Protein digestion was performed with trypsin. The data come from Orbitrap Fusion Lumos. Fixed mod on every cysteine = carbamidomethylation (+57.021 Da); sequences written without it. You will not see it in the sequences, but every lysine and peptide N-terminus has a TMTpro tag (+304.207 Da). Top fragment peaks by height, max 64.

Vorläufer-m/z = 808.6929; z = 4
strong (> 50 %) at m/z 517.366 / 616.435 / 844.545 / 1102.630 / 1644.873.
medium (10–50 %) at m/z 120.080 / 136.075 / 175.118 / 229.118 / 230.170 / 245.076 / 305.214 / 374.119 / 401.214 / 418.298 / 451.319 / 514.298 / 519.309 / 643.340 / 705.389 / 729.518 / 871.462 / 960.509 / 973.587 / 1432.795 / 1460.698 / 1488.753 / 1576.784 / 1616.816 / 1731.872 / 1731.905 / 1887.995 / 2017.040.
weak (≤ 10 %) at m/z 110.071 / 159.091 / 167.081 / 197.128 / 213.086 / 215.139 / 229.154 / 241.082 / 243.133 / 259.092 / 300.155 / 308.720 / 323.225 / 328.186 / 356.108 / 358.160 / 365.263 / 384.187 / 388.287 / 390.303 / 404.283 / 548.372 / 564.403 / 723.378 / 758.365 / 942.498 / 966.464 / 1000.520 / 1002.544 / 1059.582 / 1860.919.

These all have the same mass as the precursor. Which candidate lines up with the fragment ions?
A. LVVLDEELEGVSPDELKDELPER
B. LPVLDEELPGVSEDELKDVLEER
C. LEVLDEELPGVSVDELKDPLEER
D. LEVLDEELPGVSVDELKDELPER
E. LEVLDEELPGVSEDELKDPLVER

A

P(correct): 99%
Matched peaks:
* 175.118 = y1
* 213.086 = internal-PD
* 215.139 = internal-EL-CO
* 229.118 = internal-LD
* 241.082 = internal-EE-H2O
* 243.133 = internal-EL
* 245.076 = internal-DE
* 259.092 = internal-EE
* 300.155 = internal-LEG
* 305.214 = tag ion
* 328.186 = internal-VLD
* 356.108 = internal-DEE-H2O
* 358.160 = internal-LDE
* 374.119 = internal-DEE
* 384.187 = y3-NH3
* 390.303 = a1
* 401.214 = y3
* 418.298 = b1
* 514.298 = y4
* 517.366 = b2
* 616.435 = b3
* 643.340 = y5
* 729.518 = b4
* 758.365 = y6
* 844.545 = b5
* 973.587 = b6
* 1002.544 = internal-PDELKD
* 1102.630 = b7
* 1432.795 = y9
* 1644.873 = y11
* 1731.905 = y12
* 1887.995 = y14
* 2017.040 = y15